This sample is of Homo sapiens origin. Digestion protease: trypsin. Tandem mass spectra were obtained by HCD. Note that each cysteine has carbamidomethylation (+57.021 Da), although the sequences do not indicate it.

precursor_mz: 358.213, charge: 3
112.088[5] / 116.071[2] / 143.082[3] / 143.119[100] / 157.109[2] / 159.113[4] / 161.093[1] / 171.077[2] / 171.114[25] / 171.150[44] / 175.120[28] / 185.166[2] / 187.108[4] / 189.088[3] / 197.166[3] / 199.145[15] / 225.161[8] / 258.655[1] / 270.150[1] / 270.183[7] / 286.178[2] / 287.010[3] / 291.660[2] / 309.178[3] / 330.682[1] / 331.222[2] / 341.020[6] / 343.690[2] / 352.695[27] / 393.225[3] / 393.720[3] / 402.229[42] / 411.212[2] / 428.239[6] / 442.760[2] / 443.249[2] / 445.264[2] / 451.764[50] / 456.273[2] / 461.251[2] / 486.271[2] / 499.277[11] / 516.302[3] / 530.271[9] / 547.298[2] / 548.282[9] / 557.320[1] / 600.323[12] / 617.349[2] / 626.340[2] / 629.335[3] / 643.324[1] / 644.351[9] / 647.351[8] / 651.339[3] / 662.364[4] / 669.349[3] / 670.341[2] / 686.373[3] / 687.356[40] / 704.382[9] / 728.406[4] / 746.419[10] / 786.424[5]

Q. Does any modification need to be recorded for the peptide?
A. No, none.

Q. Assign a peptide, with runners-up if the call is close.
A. GLVVSTANRR
P(correct): 99%

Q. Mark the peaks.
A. 143.119 a2 | 451.764 y8^2 | 171.150 VV-28 internal | 402.229 y7^2 | 687.356 y6-17 | 175.120 y1 | 352.695 y6^2 | 171.114 b2 | 199.145 VV internal | 600.323 y5-17 | 499.277 y4-17 | 704.382 y6 | 270.183 b3 | 428.239 y3-17 | 112.088 imm(R-17) | 786.424 y7-17 | 159.113 VS-28 internal | 187.108 VS internal | 393.225 y7-18^2 | 393.720 y7-17^2 | 309.178 y5^2 | 189.088 ST internal | 516.302 y4 | 686.373 y6-18 | 443.249 y8-17^2 | 171.077 ST-18 internal | 617.349 y5 | 442.760 y8-18^2 | 157.109 y1-18 | 286.178 VVS internal | 331.222 y2 | 343.690 y6-18^2 | 445.264 y3 | 161.093 ST-28 internal | 258.655 y4^2

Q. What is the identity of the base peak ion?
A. The peak at m/z 143.119 is the ion a2, which here means the first 2 residues (GL), charge 1+, minus CO.

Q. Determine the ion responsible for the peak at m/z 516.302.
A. m/z 516.302 corresponds to y4, i.e. the last 4 residues (ANRR), charge 1+.